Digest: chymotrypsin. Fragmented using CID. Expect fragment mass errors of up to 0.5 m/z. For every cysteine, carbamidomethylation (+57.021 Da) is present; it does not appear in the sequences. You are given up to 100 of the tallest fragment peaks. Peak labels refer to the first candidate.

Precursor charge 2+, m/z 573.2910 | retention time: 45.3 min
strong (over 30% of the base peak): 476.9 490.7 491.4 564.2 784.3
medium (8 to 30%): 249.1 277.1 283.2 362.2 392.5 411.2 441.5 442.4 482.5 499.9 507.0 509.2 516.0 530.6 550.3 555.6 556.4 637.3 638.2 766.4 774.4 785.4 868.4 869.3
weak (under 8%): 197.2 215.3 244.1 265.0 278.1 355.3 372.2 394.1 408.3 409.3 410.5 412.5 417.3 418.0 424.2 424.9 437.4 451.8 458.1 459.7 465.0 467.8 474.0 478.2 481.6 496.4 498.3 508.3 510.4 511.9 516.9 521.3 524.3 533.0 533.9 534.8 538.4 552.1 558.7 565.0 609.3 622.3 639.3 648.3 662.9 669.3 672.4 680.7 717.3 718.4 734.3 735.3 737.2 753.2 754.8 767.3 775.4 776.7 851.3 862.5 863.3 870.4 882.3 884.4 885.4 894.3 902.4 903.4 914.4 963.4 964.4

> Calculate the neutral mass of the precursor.
1144.567 Da, which is the difference m/z − 1.00728 multiplied by 2.

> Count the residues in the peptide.
9 residues in total.

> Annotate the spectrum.
- 362.2: y3
- 774.4: y6
- 902.4: y7
- 516.0: y8^2
- 244.1: b2
- 372.2: b3
- 784.3: b6
- 441.5: b7^2
- 490.7: b8^2
- 766.4: b6-H2O
- 963.4: b8-NH3
- 509.2: b4 or y4
- 637.3: b5 or y5
- 564.2: p-H2O^2
- 775.4: y6 isotope
- 785.4: b6 isotope
- 903.4: y7 isotope

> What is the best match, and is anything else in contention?
- DQQHKFPVF - confident

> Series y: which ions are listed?
y3, y6, y7 and y8.